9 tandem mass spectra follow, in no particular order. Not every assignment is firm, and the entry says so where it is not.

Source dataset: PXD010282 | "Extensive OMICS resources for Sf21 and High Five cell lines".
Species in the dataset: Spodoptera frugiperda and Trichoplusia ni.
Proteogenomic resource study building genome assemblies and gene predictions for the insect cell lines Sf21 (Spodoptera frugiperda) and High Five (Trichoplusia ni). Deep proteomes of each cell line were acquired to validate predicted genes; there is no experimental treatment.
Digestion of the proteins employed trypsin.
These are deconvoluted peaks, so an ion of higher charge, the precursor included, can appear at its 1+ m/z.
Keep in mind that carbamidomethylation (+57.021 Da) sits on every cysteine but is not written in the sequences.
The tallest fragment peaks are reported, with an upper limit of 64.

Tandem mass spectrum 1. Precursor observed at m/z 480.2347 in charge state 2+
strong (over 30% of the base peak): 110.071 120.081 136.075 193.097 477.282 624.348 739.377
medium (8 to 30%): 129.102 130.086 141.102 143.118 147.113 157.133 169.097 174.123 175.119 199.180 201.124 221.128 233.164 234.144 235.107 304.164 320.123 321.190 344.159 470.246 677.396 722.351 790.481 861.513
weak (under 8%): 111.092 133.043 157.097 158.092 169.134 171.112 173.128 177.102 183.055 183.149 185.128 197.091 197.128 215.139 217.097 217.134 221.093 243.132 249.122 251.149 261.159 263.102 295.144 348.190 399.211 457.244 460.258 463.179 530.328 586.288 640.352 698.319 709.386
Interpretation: no confident match
Measured neutral mass: 958.455 Da

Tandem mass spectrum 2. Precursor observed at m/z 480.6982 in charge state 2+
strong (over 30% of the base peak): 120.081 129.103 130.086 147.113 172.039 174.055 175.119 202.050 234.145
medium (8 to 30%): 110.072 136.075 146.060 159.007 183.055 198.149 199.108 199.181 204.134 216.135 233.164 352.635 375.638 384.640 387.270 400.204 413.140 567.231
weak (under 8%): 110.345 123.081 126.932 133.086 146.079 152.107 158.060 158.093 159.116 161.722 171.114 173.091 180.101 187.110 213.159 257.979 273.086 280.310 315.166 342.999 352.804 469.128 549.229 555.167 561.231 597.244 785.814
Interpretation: no reliable match
Measured neutral mass: 959.382 Da

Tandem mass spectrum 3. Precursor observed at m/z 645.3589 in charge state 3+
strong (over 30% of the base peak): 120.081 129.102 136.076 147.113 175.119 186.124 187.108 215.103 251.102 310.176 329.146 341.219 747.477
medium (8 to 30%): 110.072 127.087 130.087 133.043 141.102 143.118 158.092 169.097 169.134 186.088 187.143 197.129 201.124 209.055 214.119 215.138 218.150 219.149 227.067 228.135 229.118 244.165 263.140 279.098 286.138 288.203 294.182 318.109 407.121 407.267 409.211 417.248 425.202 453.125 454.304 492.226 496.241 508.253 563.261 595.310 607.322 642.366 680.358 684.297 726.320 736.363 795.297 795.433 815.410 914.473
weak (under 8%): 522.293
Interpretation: QVLTLTNGQRITLADYK, low, 60%
Measured neutral mass: 1933.055 Da
Peak labels: 147.11: y1, 310.18: y2, 425.20: y3, 496.24: y4, 228.14: b2, 341.22: b3, 129.10: y1-18, 130.09: y1-17, 136.08: imm Y

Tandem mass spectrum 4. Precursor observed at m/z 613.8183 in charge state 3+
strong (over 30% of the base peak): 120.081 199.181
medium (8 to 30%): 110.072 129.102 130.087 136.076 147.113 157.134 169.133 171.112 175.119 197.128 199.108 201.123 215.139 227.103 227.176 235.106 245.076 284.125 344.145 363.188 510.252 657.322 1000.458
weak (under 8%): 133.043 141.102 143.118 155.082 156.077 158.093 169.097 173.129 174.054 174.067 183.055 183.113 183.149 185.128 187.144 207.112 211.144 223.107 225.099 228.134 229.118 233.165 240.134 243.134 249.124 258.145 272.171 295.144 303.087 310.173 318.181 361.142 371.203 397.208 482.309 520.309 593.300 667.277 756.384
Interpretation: not identified
Measured neutral mass: 1838.433 Da

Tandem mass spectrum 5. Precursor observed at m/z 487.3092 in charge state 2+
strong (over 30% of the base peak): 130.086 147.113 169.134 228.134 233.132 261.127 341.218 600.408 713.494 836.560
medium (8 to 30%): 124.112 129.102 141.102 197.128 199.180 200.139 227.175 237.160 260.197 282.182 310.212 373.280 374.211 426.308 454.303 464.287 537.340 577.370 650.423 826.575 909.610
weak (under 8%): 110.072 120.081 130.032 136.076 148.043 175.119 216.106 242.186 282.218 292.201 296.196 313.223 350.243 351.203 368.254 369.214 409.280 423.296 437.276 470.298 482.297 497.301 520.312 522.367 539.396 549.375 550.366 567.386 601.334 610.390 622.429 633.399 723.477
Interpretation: M(+15.99)LLINLIK, high, 90%
Measured neutral mass: 972.604 Da
Peak labels: 147.11: y1, 260.20: y2, 373.28: y3, 600.41: y5, 713.49: y6, 826.58: y7, 261.13: b2, 374.21: b3, 601.33: b5, 129.10: y1-18, 130.09: y1-17, 242.19: y2-18, 470.30: y4-17, 197.13: b2-64, 310.21: b3-64, 423.30: b4-64, 537.34: b5-64, 650.42: b6-64, 233.13: a2, 341.22: int. LIN, 454.30: int. LLIN

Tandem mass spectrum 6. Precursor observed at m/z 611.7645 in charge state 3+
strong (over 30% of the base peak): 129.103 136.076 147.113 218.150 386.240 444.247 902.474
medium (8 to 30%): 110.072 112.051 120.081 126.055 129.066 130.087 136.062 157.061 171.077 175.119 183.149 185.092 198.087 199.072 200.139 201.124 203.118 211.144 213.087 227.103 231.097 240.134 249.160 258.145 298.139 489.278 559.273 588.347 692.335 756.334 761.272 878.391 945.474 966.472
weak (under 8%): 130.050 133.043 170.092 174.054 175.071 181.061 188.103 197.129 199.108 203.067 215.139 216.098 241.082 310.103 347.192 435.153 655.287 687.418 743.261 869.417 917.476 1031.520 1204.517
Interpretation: none found
Measured neutral mass: 1832.272 Da

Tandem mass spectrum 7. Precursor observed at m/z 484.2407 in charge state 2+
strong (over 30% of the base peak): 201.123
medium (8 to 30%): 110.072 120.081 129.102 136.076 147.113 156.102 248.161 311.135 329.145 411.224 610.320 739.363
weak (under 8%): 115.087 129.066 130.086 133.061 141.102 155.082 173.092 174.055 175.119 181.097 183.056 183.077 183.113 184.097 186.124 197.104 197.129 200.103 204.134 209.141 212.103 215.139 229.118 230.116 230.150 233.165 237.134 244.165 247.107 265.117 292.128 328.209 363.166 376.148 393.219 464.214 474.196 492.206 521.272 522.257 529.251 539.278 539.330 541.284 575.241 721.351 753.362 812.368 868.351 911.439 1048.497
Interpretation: DIEAQYTK, very high, 98%
Measured neutral mass: 966.467 Da
Peak labels: 147.11: y1, 248.16: y2, 411.22: y3, 539.28: y4, 610.32: y5, 739.36: y6, 229.12: b2, 129.10: y1-18, 130.09: y1-17, 230.15: y2-18, 521.27: y4-18, 522.26: y4-17, 721.35: y6-18, 201.12: a2, 200.10: int. AQ, 247.11: int. YT-18, 265.12: int. YT, 292.13: int. QY, 311.14: int. EAQ-18, 329.15: int. EAQ, 363.17: int. AQY, 464.21: int. AQYT, 492.21: int. EAQY, 136.08: imm Y

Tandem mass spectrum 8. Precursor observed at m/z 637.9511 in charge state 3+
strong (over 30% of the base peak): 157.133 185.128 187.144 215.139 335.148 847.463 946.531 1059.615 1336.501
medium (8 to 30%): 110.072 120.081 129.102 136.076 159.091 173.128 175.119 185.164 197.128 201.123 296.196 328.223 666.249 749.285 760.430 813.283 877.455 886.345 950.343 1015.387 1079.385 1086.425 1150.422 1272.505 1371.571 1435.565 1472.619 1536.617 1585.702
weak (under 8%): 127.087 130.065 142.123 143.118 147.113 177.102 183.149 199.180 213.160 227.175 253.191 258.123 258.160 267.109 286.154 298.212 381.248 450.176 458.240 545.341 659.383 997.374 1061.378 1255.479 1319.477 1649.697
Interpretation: no confident match
Measured neutral mass: 1910.831 Da

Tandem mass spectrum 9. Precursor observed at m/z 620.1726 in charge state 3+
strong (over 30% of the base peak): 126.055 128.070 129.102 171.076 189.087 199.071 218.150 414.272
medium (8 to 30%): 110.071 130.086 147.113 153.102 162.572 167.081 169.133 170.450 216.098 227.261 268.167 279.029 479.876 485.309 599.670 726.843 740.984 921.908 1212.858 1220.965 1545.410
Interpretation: none found
Measured neutral mass: 1857.496 Da